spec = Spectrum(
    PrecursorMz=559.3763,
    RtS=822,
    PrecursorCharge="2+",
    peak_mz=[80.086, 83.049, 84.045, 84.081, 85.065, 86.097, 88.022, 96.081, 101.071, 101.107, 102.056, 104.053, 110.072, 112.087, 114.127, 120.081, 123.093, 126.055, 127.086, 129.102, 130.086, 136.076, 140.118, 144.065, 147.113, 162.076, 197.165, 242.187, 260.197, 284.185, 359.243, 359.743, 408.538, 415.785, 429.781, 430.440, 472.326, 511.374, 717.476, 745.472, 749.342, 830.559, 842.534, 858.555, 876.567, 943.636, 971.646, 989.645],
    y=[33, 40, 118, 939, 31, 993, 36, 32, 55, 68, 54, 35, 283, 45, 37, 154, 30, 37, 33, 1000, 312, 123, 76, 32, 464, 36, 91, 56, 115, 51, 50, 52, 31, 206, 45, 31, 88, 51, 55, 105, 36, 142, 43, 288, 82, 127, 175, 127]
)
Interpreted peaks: [(147.113, "y1 +K"), (260.197, "y2 +L"), (876.567, "y7"), (989.645, "y8 +I"), (242.187, "b2 +KI"), (511.374, "b4 +IR"), (745.472, "b6 +SF"), (858.555, "b7 +L"), (429.781, "b7^2+"), (971.646, "b8 +L"), (129.102, "y1-H2O"), (130.086, "y1-NH3"), (101.107, "a1"), (717.476, "a6"), (830.559, "a7"), (84.081, "K-NH3 immonium"), (86.097, "L/I immonium"), (112.087, "R-NH3 immonium"), (120.081, "F immonium")]
First choice: KIIRSFLLK (99%)
PTMs: none | Calculated monoisotopic mass: 1116.7383 Da | Precursor error: -0.2 ppm | Share of listed intensity explained: 73% | Cleavages seen: 6 of 8 | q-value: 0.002 | Taxon: Homo sapiens | Precursor neutral mass: 1116.738 Da

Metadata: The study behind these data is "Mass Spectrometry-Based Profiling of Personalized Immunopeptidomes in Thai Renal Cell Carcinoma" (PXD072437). Material from Homo sapiens was analysed. Data were acquired on peptides that had not been treated with a protease. MS/MS acquired on Q Exactive HF.